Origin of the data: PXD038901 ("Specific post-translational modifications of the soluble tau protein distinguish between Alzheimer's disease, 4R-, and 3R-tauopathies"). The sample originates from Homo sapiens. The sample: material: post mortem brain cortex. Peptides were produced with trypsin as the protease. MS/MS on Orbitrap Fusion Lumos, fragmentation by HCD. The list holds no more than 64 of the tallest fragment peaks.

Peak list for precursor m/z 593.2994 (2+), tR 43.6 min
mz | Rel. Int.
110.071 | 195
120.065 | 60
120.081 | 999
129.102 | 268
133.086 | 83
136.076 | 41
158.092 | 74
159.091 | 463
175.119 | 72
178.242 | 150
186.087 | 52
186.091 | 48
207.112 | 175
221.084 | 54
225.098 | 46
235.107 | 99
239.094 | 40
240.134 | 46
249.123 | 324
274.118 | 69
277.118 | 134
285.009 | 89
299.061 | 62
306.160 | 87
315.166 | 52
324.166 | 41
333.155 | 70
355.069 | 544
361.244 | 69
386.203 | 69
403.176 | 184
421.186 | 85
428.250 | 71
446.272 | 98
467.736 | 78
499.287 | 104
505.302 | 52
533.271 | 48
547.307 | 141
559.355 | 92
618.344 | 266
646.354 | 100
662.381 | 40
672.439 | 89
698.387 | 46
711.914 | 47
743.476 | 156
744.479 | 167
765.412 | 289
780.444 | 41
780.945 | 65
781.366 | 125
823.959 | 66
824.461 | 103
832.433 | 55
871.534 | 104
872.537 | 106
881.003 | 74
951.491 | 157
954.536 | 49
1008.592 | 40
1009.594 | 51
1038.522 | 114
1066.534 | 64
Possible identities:
* FSWFAGEKLT: 99%
Modifications: none; Mass error: -2.0 ppm; Backbone bonds with an ion: 7 of 9; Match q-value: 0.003; Source protein: Glutathione S-transferase Mu 3 (GSTM3, P21266); Residues: 149-158; Neutral mass: 1184.584 Da; Termini: one end was not made by the enzyme
Interpreted peaks: 120.065 = y1, 361.244 = y3, 547.307 = y5, 618.344 = y6, 765.412 = y7, 951.491 = y8, 1038.522 = y9, 235.107 = b2, 421.186 = b3, 1066.534 = b9, 467.736 = y8-NH3(2+), 403.176 = b3-H2O, 207.112 = a2, 274.118 = int. SW, 315.166 = int. GEK, 386.203 = int. AGEK, 428.250 = int. GEKL, 120.081 = immonium F, 159.091 = immonium W